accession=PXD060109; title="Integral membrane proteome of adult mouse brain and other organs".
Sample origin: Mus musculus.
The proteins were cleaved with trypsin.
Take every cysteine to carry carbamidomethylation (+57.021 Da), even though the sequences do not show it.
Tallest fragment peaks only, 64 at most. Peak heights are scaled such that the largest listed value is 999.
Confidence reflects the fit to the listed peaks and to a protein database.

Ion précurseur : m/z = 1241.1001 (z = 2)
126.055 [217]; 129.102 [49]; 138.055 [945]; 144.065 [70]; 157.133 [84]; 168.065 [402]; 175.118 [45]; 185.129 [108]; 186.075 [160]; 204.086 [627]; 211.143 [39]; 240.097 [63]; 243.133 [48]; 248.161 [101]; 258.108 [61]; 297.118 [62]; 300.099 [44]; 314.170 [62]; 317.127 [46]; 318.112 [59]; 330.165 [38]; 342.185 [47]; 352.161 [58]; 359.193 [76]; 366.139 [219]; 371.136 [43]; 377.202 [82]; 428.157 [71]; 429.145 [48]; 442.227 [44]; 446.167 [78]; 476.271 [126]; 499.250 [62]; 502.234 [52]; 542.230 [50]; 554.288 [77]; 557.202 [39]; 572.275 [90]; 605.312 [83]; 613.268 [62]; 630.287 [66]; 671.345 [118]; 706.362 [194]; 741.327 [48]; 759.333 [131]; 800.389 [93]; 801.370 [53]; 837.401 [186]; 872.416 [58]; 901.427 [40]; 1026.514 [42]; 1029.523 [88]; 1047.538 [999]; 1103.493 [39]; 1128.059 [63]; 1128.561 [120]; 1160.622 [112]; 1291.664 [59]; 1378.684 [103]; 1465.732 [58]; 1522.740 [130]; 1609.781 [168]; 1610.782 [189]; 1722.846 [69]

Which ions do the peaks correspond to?
y1-H2O at 129.102, a2 at 157.133, b2 at 185.129, IP internal at 211.143, EQ-H2O internal at 240.097, LE internal at 243.133, y2 at 248.161, EQ internal at 258.108, GME-H2O internal at 300.099, b3 at 314.170, QGM internal at 317.127, GME internal at 318.112, ELS internal at 330.165, MIP internal at 342.185, y3-H2O at 359.193, y3 at 377.202, b4 at 442.227, EQGM internal at 446.167, y4 at 476.271, b5 at 499.250, PIMTE internal at 572.275, y5 at 605.312, b6-NH3 at 613.268, b6 at 630.287, PIMTEV internal at 671.345, y6 at 706.362, b7-H2O at 741.327, b7 at 759.333, y7 at 837.401, b8 at 872.416, y9-H2O at 1029.523, y9 at 1047.538, b11 at 1103.493, y10 at 1160.622, y11 at 1291.664, y12 at 1378.684, y13 at 1465.732, y14 at 1522.740, y15 at 1609.781, y15 isotope at 1610.782, y16 at 1722.846

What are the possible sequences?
{"ALEQGMELSGSSMIPIMTEVETK": "firm"}